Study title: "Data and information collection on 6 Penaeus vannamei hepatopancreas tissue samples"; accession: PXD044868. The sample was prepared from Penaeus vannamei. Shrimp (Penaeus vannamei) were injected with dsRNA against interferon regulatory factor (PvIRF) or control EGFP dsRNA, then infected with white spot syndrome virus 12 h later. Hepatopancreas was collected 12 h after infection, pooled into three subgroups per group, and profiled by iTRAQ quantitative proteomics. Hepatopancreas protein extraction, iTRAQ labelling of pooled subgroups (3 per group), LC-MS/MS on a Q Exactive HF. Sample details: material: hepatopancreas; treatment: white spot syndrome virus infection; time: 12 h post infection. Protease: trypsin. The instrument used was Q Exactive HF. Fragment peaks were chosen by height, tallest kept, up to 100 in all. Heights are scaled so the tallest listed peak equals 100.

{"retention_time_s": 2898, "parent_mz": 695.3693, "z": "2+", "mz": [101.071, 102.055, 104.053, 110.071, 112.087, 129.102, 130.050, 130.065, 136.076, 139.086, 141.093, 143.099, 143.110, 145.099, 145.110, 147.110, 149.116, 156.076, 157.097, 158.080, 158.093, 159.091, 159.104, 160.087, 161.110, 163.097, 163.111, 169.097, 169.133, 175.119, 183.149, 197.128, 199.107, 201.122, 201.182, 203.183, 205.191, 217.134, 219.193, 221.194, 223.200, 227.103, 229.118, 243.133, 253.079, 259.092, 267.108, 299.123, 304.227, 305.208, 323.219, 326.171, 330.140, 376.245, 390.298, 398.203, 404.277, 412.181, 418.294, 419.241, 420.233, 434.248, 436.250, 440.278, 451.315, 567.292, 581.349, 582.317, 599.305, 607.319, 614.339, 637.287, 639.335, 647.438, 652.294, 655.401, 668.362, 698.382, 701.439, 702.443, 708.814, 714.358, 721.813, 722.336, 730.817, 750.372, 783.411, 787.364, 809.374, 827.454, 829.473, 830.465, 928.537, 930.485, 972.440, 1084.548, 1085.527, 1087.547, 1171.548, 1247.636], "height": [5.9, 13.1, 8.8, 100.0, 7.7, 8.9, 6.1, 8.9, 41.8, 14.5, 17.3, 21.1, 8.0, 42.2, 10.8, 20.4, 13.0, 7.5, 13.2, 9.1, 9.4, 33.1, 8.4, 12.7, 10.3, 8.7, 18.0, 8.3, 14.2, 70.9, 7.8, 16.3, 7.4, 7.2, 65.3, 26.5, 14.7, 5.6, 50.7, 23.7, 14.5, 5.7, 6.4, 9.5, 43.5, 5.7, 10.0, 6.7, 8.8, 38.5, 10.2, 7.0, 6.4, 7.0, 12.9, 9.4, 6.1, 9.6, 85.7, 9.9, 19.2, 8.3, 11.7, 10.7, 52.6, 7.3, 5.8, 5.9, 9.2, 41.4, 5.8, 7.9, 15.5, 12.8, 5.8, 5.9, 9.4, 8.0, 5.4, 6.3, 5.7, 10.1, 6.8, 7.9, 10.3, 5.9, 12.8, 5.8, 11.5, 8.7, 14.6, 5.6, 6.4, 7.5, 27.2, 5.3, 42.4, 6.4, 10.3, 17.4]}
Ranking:
* [iTRAQ8plex]-LYSDFLGDR [high, 99%]
Matched intensity: 24%; Backbone bonds with an ion: 6 of 8; Species: Penaeus vannamei; Precursor neutral mass: 1388.724 Da
Peak labels: immonium R-NH3 at 112.09 | immonium Y at 136.08 | y1-NH3 at 158.09 | y1 at 175.12 | tag ion at 305.21 | y3-NH3 at 330.14 | a1 at 390.30 | b1 at 418.29 | b2 at 581.35 | y5 at 607.32 | y6 at 722.34 | b4 at 783.41 | y7 at 809.37 | b5 at 930.49 | y8 at 972.44